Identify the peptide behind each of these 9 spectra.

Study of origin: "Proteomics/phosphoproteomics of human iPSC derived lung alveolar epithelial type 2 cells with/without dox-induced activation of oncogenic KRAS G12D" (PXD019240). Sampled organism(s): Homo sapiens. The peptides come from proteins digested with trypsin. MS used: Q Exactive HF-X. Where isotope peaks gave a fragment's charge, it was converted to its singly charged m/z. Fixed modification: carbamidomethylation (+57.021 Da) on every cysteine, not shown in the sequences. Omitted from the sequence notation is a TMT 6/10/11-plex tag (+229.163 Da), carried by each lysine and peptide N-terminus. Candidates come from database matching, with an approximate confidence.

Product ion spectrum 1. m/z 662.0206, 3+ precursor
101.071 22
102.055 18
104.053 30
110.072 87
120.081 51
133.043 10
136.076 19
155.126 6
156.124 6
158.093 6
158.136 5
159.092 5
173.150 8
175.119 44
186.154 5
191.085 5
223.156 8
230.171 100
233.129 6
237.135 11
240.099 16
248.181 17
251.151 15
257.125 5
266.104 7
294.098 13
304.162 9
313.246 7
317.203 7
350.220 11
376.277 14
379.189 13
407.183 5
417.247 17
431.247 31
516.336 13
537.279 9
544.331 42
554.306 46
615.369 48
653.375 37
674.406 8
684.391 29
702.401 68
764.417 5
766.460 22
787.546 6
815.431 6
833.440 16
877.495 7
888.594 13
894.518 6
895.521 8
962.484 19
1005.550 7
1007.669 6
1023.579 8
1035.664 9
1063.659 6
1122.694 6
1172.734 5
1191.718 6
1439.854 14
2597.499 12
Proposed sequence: SNLASMEQQIVHLER
Match probability: 99%
Formula: C81[13C]4H143N24[15N]O27S
Calculated mass: 1983.0410 Da
Fragment annotation:
- Q immonium, 101.071
- E immonium, 102.055
- M immonium, 104.053
- H immonium, 110.072
- y1-17, 158.093
- y1, 175.119
- int HL-28, 223.156
- intact tag, 230.171
- int VH, 237.135
- int HL, 251.151
- int QQ, 257.125
- y2, 304.162
- b1, 317.203
- int IVH, 350.220
- y3, 417.247
- b2, 431.247
- a3, 516.336
- y4-17, 537.279
- b3, 544.331
- y4, 554.306
- b4, 615.369
- y5, 653.375
- a5, 674.406
- b5-18, 684.391
- b5, 702.401
- y6, 766.460
- b6-18, 815.431
- b6, 833.440
- y7-17, 877.495
- y7, 894.518
- b7, 962.484
- y8-17, 1005.550

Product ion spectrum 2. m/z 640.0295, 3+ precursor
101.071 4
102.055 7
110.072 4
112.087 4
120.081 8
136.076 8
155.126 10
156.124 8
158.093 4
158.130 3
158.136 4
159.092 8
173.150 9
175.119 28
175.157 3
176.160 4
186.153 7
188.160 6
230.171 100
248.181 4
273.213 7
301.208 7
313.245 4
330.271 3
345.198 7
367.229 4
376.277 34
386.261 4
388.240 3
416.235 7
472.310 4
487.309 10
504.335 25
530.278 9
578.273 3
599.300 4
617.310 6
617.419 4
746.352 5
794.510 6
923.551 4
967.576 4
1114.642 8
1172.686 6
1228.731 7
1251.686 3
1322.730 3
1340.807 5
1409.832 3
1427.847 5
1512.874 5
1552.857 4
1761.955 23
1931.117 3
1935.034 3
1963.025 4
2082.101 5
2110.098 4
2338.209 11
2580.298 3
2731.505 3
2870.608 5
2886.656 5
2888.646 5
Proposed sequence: HNKEFLLSMANR
Match probability: 90%
Formula: C79[13C]8H142N22[15N]2O22S
Calculated mass: 1917.0660 Da
Fragment annotation:
- E immonium, 102.055
- H immonium, 110.072
- R-17 immonium, 112.087
- F immonium, 120.081
- y1-17, 158.093
- y1, 175.119
- intact tag, 230.171
- b1, 367.229
- y5, 578.273
- b4, 967.576
- b5, 1114.642
- b7, 1340.807
- b8-18, 1409.832
- b8, 1427.847

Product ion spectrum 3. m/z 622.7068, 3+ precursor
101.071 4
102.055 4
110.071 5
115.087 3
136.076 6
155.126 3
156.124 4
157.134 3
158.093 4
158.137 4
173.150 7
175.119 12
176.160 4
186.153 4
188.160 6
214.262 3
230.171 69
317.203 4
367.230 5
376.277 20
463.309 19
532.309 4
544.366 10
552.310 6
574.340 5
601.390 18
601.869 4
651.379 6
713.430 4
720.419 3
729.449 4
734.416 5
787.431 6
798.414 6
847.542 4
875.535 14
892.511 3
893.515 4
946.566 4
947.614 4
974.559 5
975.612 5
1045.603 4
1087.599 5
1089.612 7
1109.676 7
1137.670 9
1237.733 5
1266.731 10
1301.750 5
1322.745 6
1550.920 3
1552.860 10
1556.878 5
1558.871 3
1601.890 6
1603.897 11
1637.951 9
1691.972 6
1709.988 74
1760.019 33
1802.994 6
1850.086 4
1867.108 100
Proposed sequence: SGSGKVYQGPAK
Match probability: 99%
Formula: C75[13C]12H143N18[15N]3O23
Calculated mass: 1865.0979 Da
Fragment annotation:
- Q immonium, 101.071
- Y immonium, 136.076
- intact tag, 230.171
- b1, 317.203
- y1, 376.277
- y3, 544.366
- y4, 601.390
- y5, 729.449
- a5, 847.542
- b5, 875.535
- y6, 892.511
- y7-17, 974.559
- a7, 1109.676
- b7, 1137.670
- b9, 1322.745

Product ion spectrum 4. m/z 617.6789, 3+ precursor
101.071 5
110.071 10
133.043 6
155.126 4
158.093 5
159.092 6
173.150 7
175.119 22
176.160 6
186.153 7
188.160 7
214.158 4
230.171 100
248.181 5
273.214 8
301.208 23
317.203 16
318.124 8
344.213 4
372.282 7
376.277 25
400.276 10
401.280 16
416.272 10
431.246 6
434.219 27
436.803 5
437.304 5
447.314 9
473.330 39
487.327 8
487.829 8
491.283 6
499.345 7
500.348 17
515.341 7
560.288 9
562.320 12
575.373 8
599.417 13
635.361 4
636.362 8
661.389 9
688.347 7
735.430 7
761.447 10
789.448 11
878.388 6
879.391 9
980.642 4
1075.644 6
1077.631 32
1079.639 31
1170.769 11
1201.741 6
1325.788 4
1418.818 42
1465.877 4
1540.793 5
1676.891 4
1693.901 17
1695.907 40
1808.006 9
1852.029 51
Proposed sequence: SVVKTPMTDVCR
Match probability: 90%
Formula: C73[13C]8H141N19[15N]2O23S2
Calculated mass: 1850.0160 Da
Fragment annotation:
- C(cam) immonium, 133.043
- y1-17, 158.093
- y1, 175.119
- intact tag, 230.171
- b1, 317.203
- y2-17, 318.124
- b2, 416.272
- y3, 434.219
- b4^2, 436.803
- b4^2 M+1, 437.304
- b5^2, 487.327
- b5^2 M+1, 487.829
- b3, 515.341
- y7, 878.388
- b7, 1201.741

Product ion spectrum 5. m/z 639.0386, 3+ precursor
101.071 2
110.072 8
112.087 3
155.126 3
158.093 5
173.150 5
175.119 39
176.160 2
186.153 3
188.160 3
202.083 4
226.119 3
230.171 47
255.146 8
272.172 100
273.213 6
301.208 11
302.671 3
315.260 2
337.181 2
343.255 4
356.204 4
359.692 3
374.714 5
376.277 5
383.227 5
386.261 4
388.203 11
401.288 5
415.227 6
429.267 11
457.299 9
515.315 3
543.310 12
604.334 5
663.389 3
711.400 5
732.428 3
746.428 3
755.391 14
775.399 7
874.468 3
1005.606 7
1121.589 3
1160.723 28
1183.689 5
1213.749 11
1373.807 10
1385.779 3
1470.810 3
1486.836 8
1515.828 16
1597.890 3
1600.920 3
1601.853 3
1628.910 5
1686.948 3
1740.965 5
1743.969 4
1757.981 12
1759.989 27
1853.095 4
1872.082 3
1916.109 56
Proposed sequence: AQNPDAKTTELIR
Match probability: 99%
Formula: C77[13C]8H145N21[15N]2O26
Calculated mass: 1914.0940 Da
Fragment annotation:
- Q immonium, 101.071
- R-17 immonium, 112.087
- y1-17, 158.093
- y1, 175.119
- intact tag, 230.171
- a1, 273.213
- b1, 301.208
- y3, 401.288
- b2, 429.267
- a3, 515.315
- b3, 543.310
- y6, 732.428
- b5, 755.391
- y8, 1160.723
- b7, 1183.689
- b9, 1385.779
- y11, 1486.836
- y12-17, 1597.890

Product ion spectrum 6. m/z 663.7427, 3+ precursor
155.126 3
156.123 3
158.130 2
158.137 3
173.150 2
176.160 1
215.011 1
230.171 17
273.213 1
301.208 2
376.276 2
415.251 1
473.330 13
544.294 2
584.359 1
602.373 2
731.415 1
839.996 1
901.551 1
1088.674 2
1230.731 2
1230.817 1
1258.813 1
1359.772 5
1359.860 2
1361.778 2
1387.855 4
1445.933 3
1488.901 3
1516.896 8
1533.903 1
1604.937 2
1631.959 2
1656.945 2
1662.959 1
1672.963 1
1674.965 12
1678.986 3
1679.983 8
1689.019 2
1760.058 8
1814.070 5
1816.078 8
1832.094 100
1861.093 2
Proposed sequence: ANEKKEEPK
Match probability: 99%
Formula: C77[13C]16H157N17[15N]4O25
Calculated mass: 1988.2078 Da
Fragment annotation:
- intact tag, 230.171
- a1, 273.213
- b1, 301.208
- y1, 376.276
- b2, 415.251
- y2, 473.330
- b3, 544.294
- y3-18, 584.359
- y3, 602.373
- y4, 731.415
- b4, 901.551
- y5, 1088.674
- a5, 1230.817
- b5, 1258.813
- a6, 1359.860
- b6, 1387.855
- y6, 1445.933
- a7, 1488.901
- b7, 1516.896
- y8, 1689.019

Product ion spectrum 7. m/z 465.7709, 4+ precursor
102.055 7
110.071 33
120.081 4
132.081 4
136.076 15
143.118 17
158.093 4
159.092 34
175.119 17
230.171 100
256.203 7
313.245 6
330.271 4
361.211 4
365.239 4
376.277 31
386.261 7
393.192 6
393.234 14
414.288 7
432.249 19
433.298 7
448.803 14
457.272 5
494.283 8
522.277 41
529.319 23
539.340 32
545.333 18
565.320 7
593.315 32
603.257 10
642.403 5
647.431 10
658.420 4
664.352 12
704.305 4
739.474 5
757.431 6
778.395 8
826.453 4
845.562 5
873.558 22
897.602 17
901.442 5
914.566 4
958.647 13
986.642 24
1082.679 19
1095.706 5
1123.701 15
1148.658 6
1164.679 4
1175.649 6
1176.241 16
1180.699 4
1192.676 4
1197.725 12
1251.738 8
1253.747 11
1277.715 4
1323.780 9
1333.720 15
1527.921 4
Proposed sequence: YEAANWKYK
Match probability: 99%
Formula: C80[13C]12H137N16[15N]3O21
Calculated mass: 1859.0550 Da
Fragment annotation:
- E immonium, 102.055
- Y immonium, 136.076
- W immonium, 159.092
- intact tag, 230.171
- a1, 365.239
- y1, 376.277
- b1, 393.234
- y3^2, 448.803
- a2, 494.283
- b2, 522.277
- y2, 539.340
- a3, 565.320
- b3, 593.315
- b4, 664.352
- b5, 778.395
- y4, 1082.679

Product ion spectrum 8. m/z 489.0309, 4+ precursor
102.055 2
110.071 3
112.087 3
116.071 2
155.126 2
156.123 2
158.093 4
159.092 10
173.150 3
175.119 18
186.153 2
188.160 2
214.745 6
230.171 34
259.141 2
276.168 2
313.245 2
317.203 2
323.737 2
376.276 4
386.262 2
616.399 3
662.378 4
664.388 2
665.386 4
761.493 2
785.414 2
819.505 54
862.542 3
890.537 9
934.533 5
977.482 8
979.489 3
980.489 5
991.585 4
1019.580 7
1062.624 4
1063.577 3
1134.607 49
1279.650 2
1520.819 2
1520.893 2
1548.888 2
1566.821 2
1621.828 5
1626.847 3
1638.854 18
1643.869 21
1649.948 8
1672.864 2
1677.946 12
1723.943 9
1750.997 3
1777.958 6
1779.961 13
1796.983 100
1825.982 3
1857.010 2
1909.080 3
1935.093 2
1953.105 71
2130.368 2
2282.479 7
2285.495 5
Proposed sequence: SKSEEDWKTR
Match probability: 99%
Formula: C77[13C]12H144N19[15N]3O26
Calculated mass: 1952.0936 Da
Fragment annotation:
- E immonium, 102.055
- R-17 immonium, 112.087
- y1-17, 158.093
- W immonium, 159.092
- y1, 175.119
- intact tag, 230.171
- y2-17, 259.141
- y2, 276.168
- b1, 317.203
- y3-17, 616.399
- b3, 761.493
- y4, 819.505
- a4, 862.542
- b4, 890.537
- y5, 934.533
- a5, 991.585
- b5, 1019.580
- y6, 1063.577
- b6, 1134.607
- y8, 1279.650
- a8, 1649.948
- b8, 1677.946
- parent, 1953.105

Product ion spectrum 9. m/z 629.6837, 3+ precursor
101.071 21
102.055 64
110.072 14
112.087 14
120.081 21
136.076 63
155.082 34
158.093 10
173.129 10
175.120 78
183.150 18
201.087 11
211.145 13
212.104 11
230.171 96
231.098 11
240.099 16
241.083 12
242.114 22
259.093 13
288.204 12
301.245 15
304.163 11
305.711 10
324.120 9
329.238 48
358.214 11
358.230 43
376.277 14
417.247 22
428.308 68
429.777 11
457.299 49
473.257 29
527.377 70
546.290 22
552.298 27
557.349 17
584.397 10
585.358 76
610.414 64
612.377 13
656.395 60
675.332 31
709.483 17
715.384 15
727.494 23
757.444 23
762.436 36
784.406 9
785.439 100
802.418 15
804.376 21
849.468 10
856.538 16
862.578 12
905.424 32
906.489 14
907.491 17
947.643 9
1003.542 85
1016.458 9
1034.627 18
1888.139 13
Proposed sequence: QVQAEVPGSPIFVMR
Match probability: 99%
Formula: C82[13C]4H140N21[15N]O23S
Calculated mass: 1886.0287 Da
Fragment annotation:
- Q immonium, 101.071
- E immonium, 102.055
- R-17 immonium, 112.087
- F immonium, 120.081
- y1-17, 158.093
- y1, 175.120
- intact tag, 230.171
- int PGS, 242.114
- int PIF, 358.214
- b1, 358.230
- b2, 457.299
- y4, 552.298
- b3, 585.358
- b4, 656.395
- a5, 757.444
- y6, 762.436
- b5, 785.439
- y7, 849.468
- y8, 906.489
- y9, 1003.542